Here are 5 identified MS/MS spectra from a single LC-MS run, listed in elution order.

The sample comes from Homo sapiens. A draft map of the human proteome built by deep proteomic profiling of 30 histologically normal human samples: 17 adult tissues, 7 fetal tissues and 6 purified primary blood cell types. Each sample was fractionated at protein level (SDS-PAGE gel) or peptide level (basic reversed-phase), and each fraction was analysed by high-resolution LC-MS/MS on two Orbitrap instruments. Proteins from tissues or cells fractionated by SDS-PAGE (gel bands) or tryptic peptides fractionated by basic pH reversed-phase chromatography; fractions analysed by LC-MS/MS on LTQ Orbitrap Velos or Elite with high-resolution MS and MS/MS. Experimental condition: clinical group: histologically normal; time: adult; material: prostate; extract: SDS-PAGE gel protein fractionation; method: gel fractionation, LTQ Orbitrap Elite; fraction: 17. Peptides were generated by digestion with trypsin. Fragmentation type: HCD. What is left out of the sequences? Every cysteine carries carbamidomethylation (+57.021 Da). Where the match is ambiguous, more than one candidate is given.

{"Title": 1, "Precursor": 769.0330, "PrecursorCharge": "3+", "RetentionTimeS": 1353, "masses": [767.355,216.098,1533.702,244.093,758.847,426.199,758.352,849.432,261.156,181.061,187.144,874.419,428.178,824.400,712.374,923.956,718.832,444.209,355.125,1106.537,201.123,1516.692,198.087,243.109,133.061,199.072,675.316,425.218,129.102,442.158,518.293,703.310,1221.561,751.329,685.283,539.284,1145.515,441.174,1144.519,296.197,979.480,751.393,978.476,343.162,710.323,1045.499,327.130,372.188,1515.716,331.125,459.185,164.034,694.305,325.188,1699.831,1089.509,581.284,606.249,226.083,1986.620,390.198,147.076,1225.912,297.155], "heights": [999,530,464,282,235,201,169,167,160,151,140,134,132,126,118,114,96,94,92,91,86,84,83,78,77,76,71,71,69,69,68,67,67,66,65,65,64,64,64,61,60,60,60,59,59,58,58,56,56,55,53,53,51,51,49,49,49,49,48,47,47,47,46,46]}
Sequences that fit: {"SQN(+0.98)QVTIPSQDQEHGHKENK": "fairly confident, 90%", "SQNQ(+0.98)VTIPSQDQEHGHKENK": "doubtful, 10%"}
The peaks do not settle the modification site.
Modified residues: deamidation on N3; Formula: C94H149N31O37; Observed mass: 2304.077 Da
Peaks accounted for under the best match:
129.102	y1-H2O
198.087	b2-H2O
199.072	b2-NH3
201.123	int(VT)
216.098	b2
244.093	int(QN(+0.98))
261.156	y2
331.125	b3
343.162	int(N(+0.98)QV)
372.188	y3-H2O
390.198	y3
425.218	y7^2
428.178	int(PSQD)
441.174	b4-H2O
442.158	b4-NH3
444.209	int(N(+0.98)QVT)
459.185	b4
518.293	y4
675.316	y11^2
685.283	int(PSQDQE)
712.374	y6
718.832	y12^2
758.352	y13-H2O^2
758.847	y13-NH3^2
767.355	y13^2
849.432	y7
874.419	y15^2
923.956	y16^2
978.476	y8
979.480	y17-NH3^2
1045.499	y18^2
1089.509	y9-NH3
1106.537	y9
1221.561	y10
1533.702	y13

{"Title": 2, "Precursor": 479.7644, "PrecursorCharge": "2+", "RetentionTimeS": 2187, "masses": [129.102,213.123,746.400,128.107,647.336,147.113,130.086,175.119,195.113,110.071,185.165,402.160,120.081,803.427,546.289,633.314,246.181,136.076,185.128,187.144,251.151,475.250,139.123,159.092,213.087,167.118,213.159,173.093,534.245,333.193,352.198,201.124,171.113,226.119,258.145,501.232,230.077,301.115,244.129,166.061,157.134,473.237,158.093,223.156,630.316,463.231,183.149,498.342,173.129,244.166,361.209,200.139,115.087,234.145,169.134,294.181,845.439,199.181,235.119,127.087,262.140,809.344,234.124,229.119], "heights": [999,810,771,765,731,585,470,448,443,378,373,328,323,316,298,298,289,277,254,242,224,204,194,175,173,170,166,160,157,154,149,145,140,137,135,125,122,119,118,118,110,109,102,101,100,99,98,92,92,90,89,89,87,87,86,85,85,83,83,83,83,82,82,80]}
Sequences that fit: {"(+42.01)-LGVTANDVK": "confident, 99%"}
Modified residues: acetylation on the N-terminus; Formula: C41H71N11O15; Observed mass: 957.514 Da
Peaks accounted for:
128.107	a1
129.102	y1-H2O
130.086	y1-NH3
147.113	y1
173.093	int(TA)
173.129	int(VT-CO)
185.128	a2
195.113	b2-H2O
201.124	int(VT)
213.123	b2
230.077	int(ND)
246.181	y2
258.145	int(GVT)
294.181	b3-H2O
301.115	int(AND)
361.209	y3
402.160	int(TAND)
475.250	y4
546.289	y5
630.316	y6-NH3
647.336	y6
746.400	y7
803.427	y8

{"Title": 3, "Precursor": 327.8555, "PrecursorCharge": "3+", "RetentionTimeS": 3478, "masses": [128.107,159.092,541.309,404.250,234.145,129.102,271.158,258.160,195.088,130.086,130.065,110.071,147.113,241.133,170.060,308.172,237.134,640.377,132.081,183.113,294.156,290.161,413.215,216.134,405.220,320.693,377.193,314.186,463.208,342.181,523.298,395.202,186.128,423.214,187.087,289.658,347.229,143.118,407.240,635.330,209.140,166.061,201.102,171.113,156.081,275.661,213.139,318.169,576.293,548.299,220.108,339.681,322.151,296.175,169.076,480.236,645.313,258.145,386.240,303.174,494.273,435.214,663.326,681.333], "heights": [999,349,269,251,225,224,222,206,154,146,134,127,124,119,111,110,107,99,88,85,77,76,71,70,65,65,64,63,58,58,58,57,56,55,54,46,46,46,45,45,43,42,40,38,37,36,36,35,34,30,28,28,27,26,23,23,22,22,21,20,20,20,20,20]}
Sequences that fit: {"(+42.01)-LWVHGLSK": "confident, 99%"}
Modified residues: acetylation on the N-terminus; Formula: C47H72N12O11; Observed mass: 980.545 Da
Peaks accounted for:
110.071	H immonium
128.107	a1
129.102	y1-H2O
130.086	y1-NH3
143.118	int(GL-CO)
147.113	y1
159.092	W immonium
171.113	int(GL)
195.088	int(HG)
209.140	int(VH-CO)
216.134	y2-H2O
234.145	y2
237.134	int(VH)
258.145	int(GLS)
271.158	y5^2
289.658	b4^2
294.156	int(VHG)
308.172	int(HGL)
314.186	a2
318.169	b5^2
320.693	y6^2
342.181	b2
347.229	y3
386.240	y4-H2O
395.202	int(HGLS)
404.250	y4
405.220	y7-NH3^2
407.240	int(VHGL)
423.214	int(WVH)
480.236	int(WVHG)
523.298	y5-H2O
541.309	y5
635.330	b5
640.377	y6

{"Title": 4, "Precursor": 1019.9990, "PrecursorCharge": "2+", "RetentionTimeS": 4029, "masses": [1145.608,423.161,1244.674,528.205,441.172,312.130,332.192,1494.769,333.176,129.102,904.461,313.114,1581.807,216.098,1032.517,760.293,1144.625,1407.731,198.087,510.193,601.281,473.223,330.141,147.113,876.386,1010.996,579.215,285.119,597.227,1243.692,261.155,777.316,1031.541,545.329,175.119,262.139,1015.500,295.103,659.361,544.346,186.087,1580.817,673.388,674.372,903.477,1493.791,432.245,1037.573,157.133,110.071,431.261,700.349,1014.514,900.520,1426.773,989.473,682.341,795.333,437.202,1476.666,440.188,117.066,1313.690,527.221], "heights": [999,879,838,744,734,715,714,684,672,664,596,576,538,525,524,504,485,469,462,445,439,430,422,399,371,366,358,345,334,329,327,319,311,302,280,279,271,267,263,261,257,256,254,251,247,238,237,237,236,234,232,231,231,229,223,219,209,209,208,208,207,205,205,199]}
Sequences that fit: {"QGGSQSSYVLQTEELVAN(+0.98)K": "fairly confident, 95%"}
Modified residues: deamidation on N18; Formula: C86H139N23O34; Observed mass: 2037.983 Da
Peaks accounted for:
129.102	y1-H2O
147.113	y1
186.087	b2
198.087	int(SQ-H2O)
216.098	int(SQ)
262.139	y2
312.130	b4-H2O
313.114	b4-NH3
330.141	b4
333.176	y3
432.245	y4
437.202	int(SSYV)
440.188	b5-H2O
441.172	b5-NH3
473.223	int(TEEL)
527.221	b6-H2O
528.205	b6-NH3
545.329	y5
674.372	y6
777.316	b8-H2O
795.333	b8
876.386	b9-H2O
904.461	y8
989.473	b10-H2O
1010.996	precursor-H2O^2
1014.514	y9-H2O
1015.500	y9-NH3
1032.517	y9
1145.608	y10
1244.674	y11
1407.731	y12
1476.666	b14-H2O
1494.769	y13
1581.807	y14

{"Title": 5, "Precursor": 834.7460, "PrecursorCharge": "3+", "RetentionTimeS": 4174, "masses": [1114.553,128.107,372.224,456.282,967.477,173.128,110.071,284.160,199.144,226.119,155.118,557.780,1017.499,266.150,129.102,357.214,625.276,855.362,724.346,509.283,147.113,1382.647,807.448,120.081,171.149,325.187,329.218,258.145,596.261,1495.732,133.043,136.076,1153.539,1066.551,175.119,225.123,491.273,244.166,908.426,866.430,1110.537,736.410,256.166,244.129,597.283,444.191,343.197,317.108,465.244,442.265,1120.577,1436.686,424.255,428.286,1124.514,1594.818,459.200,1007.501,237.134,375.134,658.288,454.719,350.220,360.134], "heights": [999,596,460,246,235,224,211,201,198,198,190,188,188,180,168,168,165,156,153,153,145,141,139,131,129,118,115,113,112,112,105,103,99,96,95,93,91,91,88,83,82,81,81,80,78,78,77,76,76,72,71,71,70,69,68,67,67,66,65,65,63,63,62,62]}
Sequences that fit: {"(+42.01)-LQCVDLHVISNDVCAQVHPQK": "confident, 99%"}
Modified residues: acetylation on the N-terminus; Formula: C106H172N32O34S2; Observed mass: 2501.216 Da
Peaks accounted for:
110.071	H immonium
128.107	a1
129.102	y1-H2O
133.043	C(cam) immonium
147.113	y1
226.119	int(PQ)
237.134	int(HV)
256.166	a2
258.145	y2-NH3
266.150	b2-H2O
284.160	b2
317.108	int(SND)
350.220	int(LHV)
360.134	int(CAQ)
372.224	y3
375.134	int(CVD)
444.191	b3
454.719	b7^2
459.200	int(VCAQ)
465.244	int(VDLH)
491.273	y4-H2O
509.283	y4
658.288	b5
736.410	y6
807.448	y7
866.430	y15^2
908.426	b7
967.477	y8
1007.501	b8
1066.551	y9
1120.577	b9
1382.647	y12
1436.686	b12
1495.732	y13